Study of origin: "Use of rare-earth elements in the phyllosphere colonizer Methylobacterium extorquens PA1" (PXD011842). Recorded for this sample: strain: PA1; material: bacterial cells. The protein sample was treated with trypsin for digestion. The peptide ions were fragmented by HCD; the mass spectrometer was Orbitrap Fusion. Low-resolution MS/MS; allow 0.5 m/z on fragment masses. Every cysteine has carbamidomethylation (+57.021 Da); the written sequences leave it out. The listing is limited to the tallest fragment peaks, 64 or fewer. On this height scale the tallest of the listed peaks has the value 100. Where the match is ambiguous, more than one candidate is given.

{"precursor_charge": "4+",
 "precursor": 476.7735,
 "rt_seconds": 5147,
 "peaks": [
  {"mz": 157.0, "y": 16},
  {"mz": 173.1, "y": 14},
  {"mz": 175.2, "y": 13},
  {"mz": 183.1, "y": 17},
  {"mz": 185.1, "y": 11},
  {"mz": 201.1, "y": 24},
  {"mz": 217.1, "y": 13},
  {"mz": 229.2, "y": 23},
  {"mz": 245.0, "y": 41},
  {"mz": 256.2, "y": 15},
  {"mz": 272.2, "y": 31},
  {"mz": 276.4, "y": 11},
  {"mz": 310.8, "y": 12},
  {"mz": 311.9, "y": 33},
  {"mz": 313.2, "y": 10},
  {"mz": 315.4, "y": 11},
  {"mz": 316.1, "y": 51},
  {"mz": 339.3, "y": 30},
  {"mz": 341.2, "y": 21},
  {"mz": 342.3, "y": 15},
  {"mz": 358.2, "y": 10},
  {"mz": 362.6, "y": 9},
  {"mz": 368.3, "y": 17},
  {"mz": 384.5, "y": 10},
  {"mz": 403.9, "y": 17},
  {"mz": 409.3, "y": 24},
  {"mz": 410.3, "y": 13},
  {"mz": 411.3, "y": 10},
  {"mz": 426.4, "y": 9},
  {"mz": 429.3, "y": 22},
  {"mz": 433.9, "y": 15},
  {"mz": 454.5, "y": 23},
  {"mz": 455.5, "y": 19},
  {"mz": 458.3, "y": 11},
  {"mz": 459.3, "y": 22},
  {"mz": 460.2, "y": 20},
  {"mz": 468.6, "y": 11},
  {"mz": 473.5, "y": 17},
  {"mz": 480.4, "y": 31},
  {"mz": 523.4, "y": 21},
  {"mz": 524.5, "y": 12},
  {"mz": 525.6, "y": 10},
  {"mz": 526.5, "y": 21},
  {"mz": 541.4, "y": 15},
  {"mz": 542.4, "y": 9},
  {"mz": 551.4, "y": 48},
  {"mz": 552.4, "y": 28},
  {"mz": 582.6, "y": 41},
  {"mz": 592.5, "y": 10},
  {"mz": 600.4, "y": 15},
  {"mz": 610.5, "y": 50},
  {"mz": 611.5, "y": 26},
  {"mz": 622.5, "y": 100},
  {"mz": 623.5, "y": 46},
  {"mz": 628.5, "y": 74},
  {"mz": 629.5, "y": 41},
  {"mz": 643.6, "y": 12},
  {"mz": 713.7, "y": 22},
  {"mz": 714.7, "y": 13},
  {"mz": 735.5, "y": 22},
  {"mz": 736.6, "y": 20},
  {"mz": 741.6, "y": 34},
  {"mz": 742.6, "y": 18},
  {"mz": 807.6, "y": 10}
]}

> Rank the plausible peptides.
{"RALLSSILDEAIAAAHPR": "near certain"}

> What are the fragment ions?
ion	m/z
y1+	175.2
y2+	272.2
y5++	276.4
y6++	311.9
y3+	409.3
a4+ or y12+++	426.4
b4+	454.5
y9++	468.6
y4+	480.4
b5+	541.4
y5+	551.4
y11++	582.6
y6+	622.5
y6+ iso1	623.5
b6+	628.5
y7+	735.5
b7+	741.6
b7+ iso1	742.6

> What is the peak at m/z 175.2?
Identity of m/z 175.2: y1+ - the last residue (R), charge 1+.

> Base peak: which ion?
It is y6+ at m/z 622.5: the last 6 residues (AAAHPR), charge 1+.

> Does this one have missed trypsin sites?
Yes: after R1 (1 in all).